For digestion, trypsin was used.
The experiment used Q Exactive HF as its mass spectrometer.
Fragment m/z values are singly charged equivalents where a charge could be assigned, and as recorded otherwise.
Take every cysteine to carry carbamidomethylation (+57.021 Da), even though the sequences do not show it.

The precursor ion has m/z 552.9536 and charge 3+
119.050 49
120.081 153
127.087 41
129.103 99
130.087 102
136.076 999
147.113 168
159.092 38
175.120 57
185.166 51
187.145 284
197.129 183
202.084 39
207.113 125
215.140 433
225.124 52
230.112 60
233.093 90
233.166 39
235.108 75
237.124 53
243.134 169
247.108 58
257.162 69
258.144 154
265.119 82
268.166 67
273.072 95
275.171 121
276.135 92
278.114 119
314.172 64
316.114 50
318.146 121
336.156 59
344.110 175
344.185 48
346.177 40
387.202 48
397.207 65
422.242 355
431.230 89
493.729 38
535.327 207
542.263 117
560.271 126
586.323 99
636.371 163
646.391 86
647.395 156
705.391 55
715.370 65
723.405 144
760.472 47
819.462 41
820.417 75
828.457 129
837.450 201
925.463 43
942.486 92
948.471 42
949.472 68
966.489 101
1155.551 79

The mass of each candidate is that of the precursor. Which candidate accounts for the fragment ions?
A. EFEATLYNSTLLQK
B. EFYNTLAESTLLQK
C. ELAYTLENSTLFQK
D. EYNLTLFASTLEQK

Final answer: C, ELAYTLENSTLFQK. Matching the b and y ions to the spectrum gives 2 for A, 2 for B, 12 for C and 3 for D.

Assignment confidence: very high, 99%
Identified fragments: [(120.081, "imm. F"), (129.103, "y1-H2O"), (130.087, "y1-NH3"), (136.076, "imm. Y"), (147.113, "y1"), (202.084, "NS internal"), (207.113, "AY-CO internal"), (215.140, "a2"), (225.124, "b2-H2O"), (235.108, "AY internal"), (237.124, "YT-CO internal"), (243.134, "b2"), (247.108, "YT-H2O internal"), (257.162, "y2-H2O"), (258.144, "y2-NH3"), (265.119, "YT internal"), (268.166, "y4(2+)"), (275.171, "y2"), (276.135, "FQ internal"), (314.172, "b3"), (318.146, "AYT-H2O internal"), (336.156, "AYT internal"), (344.185, "TLE internal"), (422.242, "y3"), (535.327, "y4"), (560.271, "b5-H2O"), (636.371, "y5"), (705.391, "y6-H2O"), (723.405, "y6"), (820.417, "b7"), (837.450, "y7"), (948.471, "y8-H2O"), (949.472, "y8-NH3"), (966.489, "y8")]